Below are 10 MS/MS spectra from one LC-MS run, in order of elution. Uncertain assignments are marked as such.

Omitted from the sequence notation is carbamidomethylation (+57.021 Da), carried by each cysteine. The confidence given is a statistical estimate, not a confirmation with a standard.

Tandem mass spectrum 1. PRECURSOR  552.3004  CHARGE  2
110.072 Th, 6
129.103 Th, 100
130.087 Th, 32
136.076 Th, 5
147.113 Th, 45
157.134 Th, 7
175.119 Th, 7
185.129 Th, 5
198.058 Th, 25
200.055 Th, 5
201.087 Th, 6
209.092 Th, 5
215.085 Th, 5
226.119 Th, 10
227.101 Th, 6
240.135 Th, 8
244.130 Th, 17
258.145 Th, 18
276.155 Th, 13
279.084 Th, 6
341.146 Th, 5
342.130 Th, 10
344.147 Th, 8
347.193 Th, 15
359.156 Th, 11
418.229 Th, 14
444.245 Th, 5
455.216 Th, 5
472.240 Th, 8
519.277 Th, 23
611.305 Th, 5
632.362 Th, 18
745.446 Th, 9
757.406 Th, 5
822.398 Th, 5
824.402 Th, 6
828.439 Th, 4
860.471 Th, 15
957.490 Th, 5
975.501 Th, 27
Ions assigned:
y1 +K	147.11
y2 +E	276.16
y3 +A	347.19
y4 +A	418.23
y5 +T	519.28
y6 +I	632.36
y7 +I	745.45
y8 +D	860.47
y9 +D	975.50
b2 +KD	244.13
b3 +D	359.16
b4 +I	472.24
b7 +ITA	757.41
b8 +A	828.44
b9 +E	957.49
y1-H2O	129.10
y1-NH3	130.09
y2-H2O	258.15
b2-H2O	226.12
b2-NH3	227.10
b3-H2O	341.15
b3-NH3	342.13
b4-NH3	455.22
a4	444.25
int(AE)	201.09
int(DDI)	344.15
Best candidate: KDDIITAAEK
Confidence: confident, 99%
Explained intensity: 82%

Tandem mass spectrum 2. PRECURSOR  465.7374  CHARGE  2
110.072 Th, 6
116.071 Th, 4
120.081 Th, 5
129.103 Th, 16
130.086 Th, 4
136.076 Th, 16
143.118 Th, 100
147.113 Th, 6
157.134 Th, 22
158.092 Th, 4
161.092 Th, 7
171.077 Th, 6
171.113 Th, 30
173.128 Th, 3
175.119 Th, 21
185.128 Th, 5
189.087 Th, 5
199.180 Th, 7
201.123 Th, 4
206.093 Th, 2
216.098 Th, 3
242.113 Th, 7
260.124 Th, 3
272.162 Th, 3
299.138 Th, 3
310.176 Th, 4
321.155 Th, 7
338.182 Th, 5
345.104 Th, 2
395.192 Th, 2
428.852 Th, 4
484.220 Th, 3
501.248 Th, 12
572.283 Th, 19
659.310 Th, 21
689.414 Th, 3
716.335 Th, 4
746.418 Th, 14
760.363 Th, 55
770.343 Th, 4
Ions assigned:
y1 +R	175.12
y2 +Y	338.18
y3 +Y	501.25
y4 +A	572.28
y5 +S	659.31
y6 +T	760.36
b2 +AV	171.11
b3 +T	272.16
y1-NH3	158.09
y2-NH3	321.16
y3-NH3	484.22
a2	143.12
int(TS-CO)	161.09
int(TS-H2O)	171.08
int(VT-CO)	173.13
int(TS)	189.09
int(VT)	201.12
int(TSA-H2O)	242.11
int(TSA)	260.12
Y immonium	136.08
Best candidate: AVTSAYYR
Confidence: confident, 99%
Explained intensity: 73%

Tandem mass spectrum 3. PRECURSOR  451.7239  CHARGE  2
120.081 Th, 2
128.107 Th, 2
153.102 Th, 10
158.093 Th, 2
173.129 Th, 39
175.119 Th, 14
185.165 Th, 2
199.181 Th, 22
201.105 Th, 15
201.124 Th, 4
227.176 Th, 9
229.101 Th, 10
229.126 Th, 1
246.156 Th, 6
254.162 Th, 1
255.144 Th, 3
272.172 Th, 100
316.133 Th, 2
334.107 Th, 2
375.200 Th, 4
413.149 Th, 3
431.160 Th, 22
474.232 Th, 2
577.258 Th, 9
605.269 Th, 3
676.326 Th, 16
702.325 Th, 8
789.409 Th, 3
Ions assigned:
y1 +R	175.12
y2 +P	272.17
y4 +SD	474.23
y5 +M	605.27
y6 +P	702.33
b2 +SL	201.12
y1-NH3	158.09
y2-H2O	254.16
y2-NH3	255.14
a2	173.13
int(PM-CO)	201.11
int(PM)	229.10
int(PMS)	316.13
int(MSD)	334.11
int(PMSD)	431.16
Best candidate: SLPMSDPR
Confidence: confident, 99%
Explained intensity: 72%

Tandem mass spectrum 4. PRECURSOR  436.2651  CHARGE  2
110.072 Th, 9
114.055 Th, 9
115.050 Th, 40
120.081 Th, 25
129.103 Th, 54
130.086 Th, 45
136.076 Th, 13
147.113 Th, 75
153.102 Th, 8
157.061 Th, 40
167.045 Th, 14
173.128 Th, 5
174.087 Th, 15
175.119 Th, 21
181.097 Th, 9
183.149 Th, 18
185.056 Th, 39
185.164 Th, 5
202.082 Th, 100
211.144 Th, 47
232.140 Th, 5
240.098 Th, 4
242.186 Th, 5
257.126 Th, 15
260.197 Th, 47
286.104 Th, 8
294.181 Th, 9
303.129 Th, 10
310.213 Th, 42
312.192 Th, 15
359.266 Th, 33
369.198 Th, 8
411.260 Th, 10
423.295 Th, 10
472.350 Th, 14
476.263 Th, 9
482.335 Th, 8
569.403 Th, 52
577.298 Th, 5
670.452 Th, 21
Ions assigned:
y1 +K	147.11
y2 +L	260.20
y3 +V	359.27
y4 +L	472.35
y5 +P	569.40
y6 +T	670.45
b2 +SN	202.08
b3 +T	303.13
y1-H2O	129.10
y1-NH3	130.09
y2-H2O	242.19
b2-NH3	185.06
b3-NH3	286.10
a2	174.09
int(PL-CO)	183.15
int(PL)	211.14
int(TPL-H2O)	294.18
int(PLV)	310.21
int(TPL)	312.19
int(TPLV)	411.26
int(PLVL)	423.30
Best candidate: SNTPLVLK
Confidence: confident, 99%
Explained intensity: 73%

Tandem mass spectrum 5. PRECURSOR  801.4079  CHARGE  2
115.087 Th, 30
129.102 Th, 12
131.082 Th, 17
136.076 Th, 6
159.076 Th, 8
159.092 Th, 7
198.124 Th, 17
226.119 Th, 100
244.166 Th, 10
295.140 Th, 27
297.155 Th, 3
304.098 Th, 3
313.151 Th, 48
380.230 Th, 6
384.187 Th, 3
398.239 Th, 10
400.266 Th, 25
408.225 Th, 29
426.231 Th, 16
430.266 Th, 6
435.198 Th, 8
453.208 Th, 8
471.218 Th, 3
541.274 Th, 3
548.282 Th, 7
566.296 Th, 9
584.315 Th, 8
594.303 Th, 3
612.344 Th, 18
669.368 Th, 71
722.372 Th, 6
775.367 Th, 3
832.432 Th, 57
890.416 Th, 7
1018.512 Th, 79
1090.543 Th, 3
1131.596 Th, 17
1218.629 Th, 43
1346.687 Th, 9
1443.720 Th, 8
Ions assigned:
y2 +PK	244.17
y3 +R	400.27
y5 +PD	612.34
y6 +G	669.37
y7 +Y	832.43
y8 +W	1018.51
y9 +L	1131.60
y9++	566.30
y10 +S	1218.63
y11 +Q	1346.69
y12++ +P	722.37
b2 +SA	159.08
b4 +PQ	384.19
b5 +S	471.22
y1-H2O	129.10
b5-H2O	453.21
a2	131.08
int(PQ-CO)	198.12
int(PQ)	226.12
int(PQS-H2O)	295.14
int(APQ)	297.16
int(PQS)	313.15
Y immonium	136.08
W immonium	159.09
Best candidate: SAPQSLWYGPDRPK
Confidence: confident, 99%
Explained intensity: 80%

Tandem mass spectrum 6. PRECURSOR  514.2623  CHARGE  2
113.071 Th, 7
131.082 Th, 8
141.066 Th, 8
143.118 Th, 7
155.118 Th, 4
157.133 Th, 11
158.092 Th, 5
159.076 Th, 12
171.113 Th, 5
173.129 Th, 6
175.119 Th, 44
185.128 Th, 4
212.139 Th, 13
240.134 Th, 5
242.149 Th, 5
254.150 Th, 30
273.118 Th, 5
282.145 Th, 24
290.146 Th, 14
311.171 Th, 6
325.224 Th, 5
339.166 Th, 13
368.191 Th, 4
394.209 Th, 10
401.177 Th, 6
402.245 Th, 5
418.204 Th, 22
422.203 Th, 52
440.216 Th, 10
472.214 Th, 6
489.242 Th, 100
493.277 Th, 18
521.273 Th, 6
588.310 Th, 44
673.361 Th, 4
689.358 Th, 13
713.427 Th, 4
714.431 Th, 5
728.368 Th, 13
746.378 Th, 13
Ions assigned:
y1 +R	175.12
y2 +D	290.15
y3 +Q	418.20
y4 +A	489.24
y5 +V	588.31
y6 +T	689.36
y7 +G	746.38
b3 +(pyro)-QGL	282.15
b4 +G	339.17
b5 +T	440.22
y1-NH3	158.09
y2-NH3	273.12
y3-NH3	401.18
y4-NH3	472.21
y7-H2O	728.37
b5-H2O	422.20
b6-H2O	521.27
a2	141.07
a3	254.15
a4	311.17
int(GT-CO)	131.08
int(GL-CO)	143.12
int(GT)	159.08
int(GL)	171.11
Best candidate: (pyro)-QGLGTVAQDR
Confidence: confident, 99%
Explained intensity: 81%

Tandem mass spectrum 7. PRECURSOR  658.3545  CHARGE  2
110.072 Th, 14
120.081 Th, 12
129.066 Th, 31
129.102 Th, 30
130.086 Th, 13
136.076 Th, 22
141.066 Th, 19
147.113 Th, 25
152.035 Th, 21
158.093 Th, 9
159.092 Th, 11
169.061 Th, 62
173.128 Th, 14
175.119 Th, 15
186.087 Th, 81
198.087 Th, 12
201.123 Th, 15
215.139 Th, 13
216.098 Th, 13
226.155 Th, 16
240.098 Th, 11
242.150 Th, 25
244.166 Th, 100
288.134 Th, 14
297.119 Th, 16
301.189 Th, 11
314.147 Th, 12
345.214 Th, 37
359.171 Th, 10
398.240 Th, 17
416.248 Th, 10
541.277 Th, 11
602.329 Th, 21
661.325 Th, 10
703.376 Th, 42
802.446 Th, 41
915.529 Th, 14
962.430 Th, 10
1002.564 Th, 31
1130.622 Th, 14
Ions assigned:
y1 +K	147.11
y2 +P	244.17
y3 +T	345.21
y4 +A	416.25
y5 +W	602.33
y6 +T	703.38
y7 +V	802.45
y8 +L	915.53
y9 +S	1002.56
y10 +Q	1130.62
b2 +GQ	186.09
b3 +Q	314.15
y1-H2O	129.10
y1-NH3	130.09
y2-H2O	226.16
y4-H2O	398.24
b2-NH3	169.06
b3-NH3	297.12
a2	158.09
int(SL-CO)	173.13
int(QS-H2O)	198.09
int(SL)	201.12
int(QS)	216.10
int(TW)	288.13
int(TWA)	359.17
W immonium	159.09
Best candidate: GQQSLVTWATPK
Confidence: confident, 99%
Explained intensity: 75%

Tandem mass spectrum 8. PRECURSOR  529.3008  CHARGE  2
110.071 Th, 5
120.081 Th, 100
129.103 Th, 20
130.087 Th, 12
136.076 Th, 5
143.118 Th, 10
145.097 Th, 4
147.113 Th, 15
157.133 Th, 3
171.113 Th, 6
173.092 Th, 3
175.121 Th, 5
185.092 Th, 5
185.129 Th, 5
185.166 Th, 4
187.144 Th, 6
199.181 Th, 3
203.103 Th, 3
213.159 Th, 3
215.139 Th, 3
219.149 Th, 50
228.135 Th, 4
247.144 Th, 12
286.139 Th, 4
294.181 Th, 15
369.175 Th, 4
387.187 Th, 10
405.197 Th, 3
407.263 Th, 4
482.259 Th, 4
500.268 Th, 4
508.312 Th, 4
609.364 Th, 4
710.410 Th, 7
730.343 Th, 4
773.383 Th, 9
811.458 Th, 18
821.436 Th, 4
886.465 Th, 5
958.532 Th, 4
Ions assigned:
y1 +K	147.11
y2 +F	294.18
y3 +I	407.26
y4 +T	508.31
y5 +T	609.36
y6 +T	710.41
y7 +T	811.46
y8 +F	958.53
b2 +VF	247.14
y1-H2O	129.10
y1-NH3	130.09
a2	219.15
int(TT-H2O)	185.09
int(TI-CO)	187.14
int(TT)	203.10
int(TI)	215.14
int(TTTT)	405.20
F immonium	120.08
Best candidate: VFTTTTIFK
Confidence: tentative, 50%
Also possible: VFTTTTLFK - tentative, 50%

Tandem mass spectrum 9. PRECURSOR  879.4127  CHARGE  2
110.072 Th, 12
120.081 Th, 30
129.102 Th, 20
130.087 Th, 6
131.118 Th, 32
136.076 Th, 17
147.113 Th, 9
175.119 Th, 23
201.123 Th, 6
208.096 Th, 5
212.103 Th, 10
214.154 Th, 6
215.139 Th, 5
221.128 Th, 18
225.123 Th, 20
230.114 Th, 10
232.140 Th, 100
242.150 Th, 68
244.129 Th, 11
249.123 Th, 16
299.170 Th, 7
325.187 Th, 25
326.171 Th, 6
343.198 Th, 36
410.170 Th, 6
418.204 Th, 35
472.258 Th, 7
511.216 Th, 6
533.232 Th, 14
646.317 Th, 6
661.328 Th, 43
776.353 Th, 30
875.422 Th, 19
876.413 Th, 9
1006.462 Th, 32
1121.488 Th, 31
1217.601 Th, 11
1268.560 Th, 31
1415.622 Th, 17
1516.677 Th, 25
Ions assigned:
y1 +R	175.12
y2 +G	232.14
y4 +AD	418.20
y5 +D	533.23
y6 +K	661.33
y7 +D	776.35
y8 +V	875.42
y9 +M	1006.46
y10 +D	1121.49
y11 +F	1268.56
y12 +F	1415.62
y13 +T	1516.68
b2 +IQ	242.15
b3 +T	343.20
b2-NH3	225.12
b3-H2O	325.19
b3-NH3	326.17
b4-H2O	472.26
a2	214.15
int(QT-H2O)	212.10
int(TF-CO)	221.13
int(QT)	230.11
int(DK)	244.13
int(TF)	249.12
int(FFD)	410.17
int(TFFD)	511.22
F immonium	120.08
Best candidate: IQTFFDMVDKDADGR
Confidence: confident, 99%
Explained intensity: 82%

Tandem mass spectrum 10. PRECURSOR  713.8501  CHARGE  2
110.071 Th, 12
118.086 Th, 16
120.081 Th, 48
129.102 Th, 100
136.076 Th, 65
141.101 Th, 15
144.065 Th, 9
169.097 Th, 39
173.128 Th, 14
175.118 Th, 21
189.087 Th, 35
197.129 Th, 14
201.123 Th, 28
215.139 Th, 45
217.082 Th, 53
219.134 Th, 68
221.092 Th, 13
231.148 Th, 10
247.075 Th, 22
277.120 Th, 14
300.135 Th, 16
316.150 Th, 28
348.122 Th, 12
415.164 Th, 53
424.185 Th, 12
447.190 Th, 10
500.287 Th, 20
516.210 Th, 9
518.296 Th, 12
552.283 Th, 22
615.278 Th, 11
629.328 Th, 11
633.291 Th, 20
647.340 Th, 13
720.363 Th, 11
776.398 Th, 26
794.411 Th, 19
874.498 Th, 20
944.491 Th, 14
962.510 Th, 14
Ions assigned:
y1 +V	118.09
y2 +T	219.13
y6	633.29
b4	518.30
b5 +E	647.34
b6 +F	794.41
y2-H2O	201.12
y3-H2O	316.15
y4-H2O	447.19
y6-H2O	615.28
b4-H2O	500.29
b5-H2O	629.33
b6-H2O	776.40
b8-H2O	944.49
a2	215.14
int(PA-CO)	141.10
int(PA)	169.10
int(DT-CO)	189.09
int(DT)	217.08
int(MD)	247.08
int(FE)	277.12
int(PAM)	300.14
int(MDT)	348.12
int(PAMD)	415.16
int(FEF)	424.19
int(PAMDT)	516.21
int(KFEF)	552.28
F immonium	120.08
Best candidate: EIKFEFPAMDTV
Confidence: confident, 99%
Explained intensity: 70%

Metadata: Enzymatic digestion was performed using trypsin. Which instrument? Q Exactive.